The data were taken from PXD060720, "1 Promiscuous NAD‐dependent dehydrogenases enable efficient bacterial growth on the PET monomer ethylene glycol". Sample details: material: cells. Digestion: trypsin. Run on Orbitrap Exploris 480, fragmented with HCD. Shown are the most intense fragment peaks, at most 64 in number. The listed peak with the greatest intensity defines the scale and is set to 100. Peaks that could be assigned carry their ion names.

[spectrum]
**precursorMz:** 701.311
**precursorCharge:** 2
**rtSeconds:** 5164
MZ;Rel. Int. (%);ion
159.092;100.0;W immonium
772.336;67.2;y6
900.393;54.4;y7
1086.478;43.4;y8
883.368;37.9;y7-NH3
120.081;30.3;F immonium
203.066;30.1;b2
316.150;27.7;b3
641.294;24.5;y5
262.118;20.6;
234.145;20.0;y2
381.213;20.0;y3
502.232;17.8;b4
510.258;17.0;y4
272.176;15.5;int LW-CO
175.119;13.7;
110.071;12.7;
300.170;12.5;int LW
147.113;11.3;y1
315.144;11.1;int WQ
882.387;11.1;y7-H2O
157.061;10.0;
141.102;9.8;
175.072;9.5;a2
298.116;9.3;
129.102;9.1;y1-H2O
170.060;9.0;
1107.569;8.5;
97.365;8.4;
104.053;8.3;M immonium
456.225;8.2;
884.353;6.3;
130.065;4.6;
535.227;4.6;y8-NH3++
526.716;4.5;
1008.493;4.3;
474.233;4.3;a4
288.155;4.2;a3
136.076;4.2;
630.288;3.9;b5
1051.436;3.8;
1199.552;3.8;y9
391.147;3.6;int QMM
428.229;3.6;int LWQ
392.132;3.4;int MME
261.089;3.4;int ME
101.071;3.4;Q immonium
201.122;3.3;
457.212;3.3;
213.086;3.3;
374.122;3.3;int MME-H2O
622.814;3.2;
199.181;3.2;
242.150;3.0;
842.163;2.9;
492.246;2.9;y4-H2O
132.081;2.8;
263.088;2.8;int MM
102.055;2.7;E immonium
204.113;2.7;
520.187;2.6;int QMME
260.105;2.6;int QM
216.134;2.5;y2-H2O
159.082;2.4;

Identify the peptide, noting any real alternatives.
* SDLWQMMEFSK [0.99]

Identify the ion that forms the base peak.
The peak at m/z 159.092 comes from W immonium, that is, the immonium ion of tryptophan.

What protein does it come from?
Periplasmic nitrate reductase (napA, A1BB88), residues 560 to 570.

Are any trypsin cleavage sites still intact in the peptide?
It has none.